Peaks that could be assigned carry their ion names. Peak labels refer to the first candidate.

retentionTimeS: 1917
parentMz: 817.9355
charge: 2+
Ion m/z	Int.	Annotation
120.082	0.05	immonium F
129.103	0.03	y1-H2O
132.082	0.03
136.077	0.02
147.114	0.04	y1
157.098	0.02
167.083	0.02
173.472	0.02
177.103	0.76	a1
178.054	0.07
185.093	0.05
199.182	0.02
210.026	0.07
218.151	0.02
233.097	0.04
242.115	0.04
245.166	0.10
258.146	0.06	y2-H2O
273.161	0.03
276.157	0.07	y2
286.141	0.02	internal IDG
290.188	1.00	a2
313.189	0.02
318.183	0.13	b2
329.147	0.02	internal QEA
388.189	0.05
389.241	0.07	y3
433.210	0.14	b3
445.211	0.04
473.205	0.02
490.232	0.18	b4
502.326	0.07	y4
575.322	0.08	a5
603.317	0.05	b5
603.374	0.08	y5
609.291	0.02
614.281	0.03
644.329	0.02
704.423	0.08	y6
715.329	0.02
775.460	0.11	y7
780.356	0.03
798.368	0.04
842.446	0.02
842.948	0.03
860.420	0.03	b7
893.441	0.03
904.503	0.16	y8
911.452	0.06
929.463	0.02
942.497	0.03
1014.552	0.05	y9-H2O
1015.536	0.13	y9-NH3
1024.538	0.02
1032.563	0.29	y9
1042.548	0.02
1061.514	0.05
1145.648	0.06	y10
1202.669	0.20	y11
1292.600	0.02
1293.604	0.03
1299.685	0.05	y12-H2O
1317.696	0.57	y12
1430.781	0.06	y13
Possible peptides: {"[Carbamidomethyl]-FIDGIQEATTLIEK": "80%"}
Precursor neutral mass: 1633.856 Da

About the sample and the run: Taxon: Candidatus Kuenenia stuttgartensis. Conditions of this sample: run type: fraction series; strain: CSTR1; material: cell extract; extract: size exclusion fraction F3 (0.5 mL); fraction: F3. The protein sample was treated with trypsin for digestion. For these measurements the instrument was Orbitrap Fusion and fragmentation was done by HCD.